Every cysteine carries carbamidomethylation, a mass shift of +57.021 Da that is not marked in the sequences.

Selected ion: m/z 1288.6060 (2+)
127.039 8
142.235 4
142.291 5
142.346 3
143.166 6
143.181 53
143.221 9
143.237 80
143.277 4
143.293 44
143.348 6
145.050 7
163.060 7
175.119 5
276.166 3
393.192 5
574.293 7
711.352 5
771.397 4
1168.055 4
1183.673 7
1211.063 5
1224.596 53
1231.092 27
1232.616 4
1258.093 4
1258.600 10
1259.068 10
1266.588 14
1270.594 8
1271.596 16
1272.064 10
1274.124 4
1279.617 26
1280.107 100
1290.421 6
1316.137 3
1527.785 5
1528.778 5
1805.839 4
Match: DIKREEFNGSQTSTGNTHPSNTR
Certainty: 90%
Could also be: none close
Precursor error: -1.4 ppm
Explained intensity: 9%
Bond coverage: 6 of 22
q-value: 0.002
Identified fragments:
* 175.119 = y(1)
* 276.166 = y(2)
* 574.293 = y(5)
* 711.352 = y(6)
* 1231.092 = y(22)++
* 771.397 = b(6)

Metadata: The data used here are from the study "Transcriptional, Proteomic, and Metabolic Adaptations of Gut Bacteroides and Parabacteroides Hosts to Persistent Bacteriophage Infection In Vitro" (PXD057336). The sample was digested using trypsin. Fragmentation was carried out by HCD, with Orbitrap Exploris 480 as the instrument.